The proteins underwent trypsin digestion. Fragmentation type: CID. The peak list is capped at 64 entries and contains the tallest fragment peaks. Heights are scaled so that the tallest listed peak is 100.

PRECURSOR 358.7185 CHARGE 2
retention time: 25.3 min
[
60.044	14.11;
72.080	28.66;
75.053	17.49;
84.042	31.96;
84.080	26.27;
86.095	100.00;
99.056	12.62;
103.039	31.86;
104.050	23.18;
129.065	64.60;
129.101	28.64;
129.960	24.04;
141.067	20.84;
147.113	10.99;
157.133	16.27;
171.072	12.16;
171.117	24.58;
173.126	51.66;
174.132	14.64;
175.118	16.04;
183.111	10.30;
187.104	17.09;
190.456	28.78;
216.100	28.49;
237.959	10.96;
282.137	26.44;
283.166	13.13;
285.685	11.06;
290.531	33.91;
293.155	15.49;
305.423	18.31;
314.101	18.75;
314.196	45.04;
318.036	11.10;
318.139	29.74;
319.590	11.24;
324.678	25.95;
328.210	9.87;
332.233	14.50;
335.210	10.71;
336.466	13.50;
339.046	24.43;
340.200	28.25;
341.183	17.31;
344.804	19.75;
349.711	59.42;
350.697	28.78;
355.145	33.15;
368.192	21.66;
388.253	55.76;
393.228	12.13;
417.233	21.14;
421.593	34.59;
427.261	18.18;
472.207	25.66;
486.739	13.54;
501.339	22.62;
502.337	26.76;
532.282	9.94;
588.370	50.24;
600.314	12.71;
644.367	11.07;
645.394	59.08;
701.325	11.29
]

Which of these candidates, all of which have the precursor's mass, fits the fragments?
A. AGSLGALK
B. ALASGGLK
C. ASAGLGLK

A (AGSLGALK). Count of matched b and y ions: 7 for A, 2 for B and 2 for C.

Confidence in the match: high
Peak labels: immonium S 60.044 | immonium K-NH3 84.080 | immonium L/I 86.095 | b2 129.065 | y1-H2O 129.101 | y1 147.113 | b3 216.100 | y6-H2O(2+) 285.685 | y7-H2O(2+) 314.196 | parent-H2O(2+) 349.711 | b5-H2O 368.192 | y4 388.253 | y5 501.339 | y6 588.370 | y7 645.394